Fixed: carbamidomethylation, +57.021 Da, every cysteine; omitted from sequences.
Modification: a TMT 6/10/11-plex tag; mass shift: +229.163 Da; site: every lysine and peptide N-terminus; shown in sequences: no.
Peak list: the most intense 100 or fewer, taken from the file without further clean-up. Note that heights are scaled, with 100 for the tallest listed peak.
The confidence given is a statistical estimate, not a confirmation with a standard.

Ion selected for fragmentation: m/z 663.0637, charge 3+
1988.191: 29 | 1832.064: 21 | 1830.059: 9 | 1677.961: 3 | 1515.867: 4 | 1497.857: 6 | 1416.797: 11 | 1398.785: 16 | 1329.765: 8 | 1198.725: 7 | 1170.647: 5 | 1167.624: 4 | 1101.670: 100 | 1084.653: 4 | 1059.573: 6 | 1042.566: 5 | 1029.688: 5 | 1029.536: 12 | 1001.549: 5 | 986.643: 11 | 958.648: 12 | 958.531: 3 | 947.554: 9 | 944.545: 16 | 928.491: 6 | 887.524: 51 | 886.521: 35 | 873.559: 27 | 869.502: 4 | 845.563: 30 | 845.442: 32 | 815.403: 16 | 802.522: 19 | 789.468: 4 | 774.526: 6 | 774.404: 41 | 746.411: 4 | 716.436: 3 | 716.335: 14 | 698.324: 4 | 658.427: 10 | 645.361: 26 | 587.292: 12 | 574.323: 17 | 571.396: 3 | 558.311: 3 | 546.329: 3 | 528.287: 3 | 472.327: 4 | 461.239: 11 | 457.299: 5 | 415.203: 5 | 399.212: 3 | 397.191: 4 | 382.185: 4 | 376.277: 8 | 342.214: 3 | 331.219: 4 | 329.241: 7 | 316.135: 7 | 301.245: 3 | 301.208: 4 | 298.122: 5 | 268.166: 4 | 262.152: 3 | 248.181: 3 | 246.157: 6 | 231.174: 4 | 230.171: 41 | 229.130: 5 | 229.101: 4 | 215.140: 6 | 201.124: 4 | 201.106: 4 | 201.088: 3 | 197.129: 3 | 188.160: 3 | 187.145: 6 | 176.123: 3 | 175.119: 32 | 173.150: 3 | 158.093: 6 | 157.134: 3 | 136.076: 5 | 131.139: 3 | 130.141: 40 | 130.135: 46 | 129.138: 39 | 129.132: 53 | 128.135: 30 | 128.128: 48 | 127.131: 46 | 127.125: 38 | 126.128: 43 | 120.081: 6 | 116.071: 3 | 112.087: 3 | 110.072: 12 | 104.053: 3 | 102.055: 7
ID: TKNALDPMSVLLAR
Conf.: almost certain, 99%
Theoretical neutral mass: 1986.1702 Da | Mass error: -0.4 ppm | Share of listed intensity explained: 63% | Precursor neutral mass: 1986.169 Da | Order not fixed by the main ion series: K2-N3
Fragment ions: b(6) at 1101.670 | tag reporter at 129.132 | tag reporter at 128.128 | tag reporter at 130.135 | tag reporter at 127.131 | tag reporter at 126.128 | tag ion at 230.171 | tag reporter at 130.141 | tag reporter at 129.138 | tag reporter at 127.125 | y(8) at 886.521 | y(1) at 175.119 | tag reporter at 128.135 | a(4) at 845.563 | b(4) at 873.559 | b(3) at 802.522 | b(9)-H2O at 1398.785 | a(5) at 958.648 | b(9) at 1416.797 | b(5) at 986.643 | y(6) at 658.427 | b(8) at 1329.765 | b(7) at 1198.725 | int PMS at 316.135 | y(2) at 246.157 | a(3) at 774.526 | y(1)-NH3 at 158.093 | b(10)-H2O at 1497.857 | y(9) at 1001.549 | int PMSV at 415.203 | int PMS-H2O at 298.122 | y(2)-NH3 at 229.130 | y(7) at 789.468 | b(1) at 331.219 | tag ion M+1 at 231.174 | y(4) at 472.327 | y(8)-NH3 at 869.502 | b(6)-NH3 at 1084.653 | b(10) at 1515.867 | imm. R-NH3 at 112.087 | tag reporter at 131.139 | int PMSVL at 528.287 | y(3)-NH3 at 342.214 | y(1) M+1 at 176.123 | imm. M at 104.053 | y(5) at 571.396

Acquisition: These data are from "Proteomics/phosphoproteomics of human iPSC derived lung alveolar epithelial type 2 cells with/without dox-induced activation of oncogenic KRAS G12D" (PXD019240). The biological source of the sample is Homo sapiens. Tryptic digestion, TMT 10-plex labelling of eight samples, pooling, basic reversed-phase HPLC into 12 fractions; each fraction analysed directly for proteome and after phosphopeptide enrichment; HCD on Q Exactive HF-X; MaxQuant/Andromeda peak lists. Recorded for this sample: strain: iPSC line with NKX2-1 GFP and SFTPC tdTomato reporters; material: iPSC-derived alveolar epithelial type 2 cells; genotype: doxycycline-inducible KRAS G12D in AAVS1; extract: whole proteome; tmt mix: doxycycline vs vehicle. Digestion protease: trypsin. The peptides were measured on Q Exactive HF-X. The software merged each recognised isotope cluster into one peak at charge 1.